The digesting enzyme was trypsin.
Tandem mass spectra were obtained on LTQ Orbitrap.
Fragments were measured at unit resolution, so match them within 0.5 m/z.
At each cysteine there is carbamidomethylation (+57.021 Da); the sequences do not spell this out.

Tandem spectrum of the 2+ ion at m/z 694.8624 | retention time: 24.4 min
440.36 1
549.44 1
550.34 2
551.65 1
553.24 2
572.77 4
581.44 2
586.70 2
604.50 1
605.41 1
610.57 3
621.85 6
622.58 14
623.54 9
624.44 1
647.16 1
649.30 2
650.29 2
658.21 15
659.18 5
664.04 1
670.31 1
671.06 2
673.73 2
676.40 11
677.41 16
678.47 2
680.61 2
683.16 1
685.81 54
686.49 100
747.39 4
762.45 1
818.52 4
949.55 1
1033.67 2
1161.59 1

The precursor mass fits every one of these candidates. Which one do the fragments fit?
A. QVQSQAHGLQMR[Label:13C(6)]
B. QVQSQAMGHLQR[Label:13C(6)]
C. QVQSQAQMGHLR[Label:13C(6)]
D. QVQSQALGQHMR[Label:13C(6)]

The answer is QVQSQAHGLQMR[Label:13C(6)], option A. Matched b and y ions per candidate: 10 for A, 6 for B, 6 for C and 6 for D.

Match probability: 99%
Annotation: y10²⁺ = 581.44 | y5 = 610.57 | y11-H2O²⁺ = 621.85 | precursor-H2O²⁺ = 685.81 | y6 = 747.39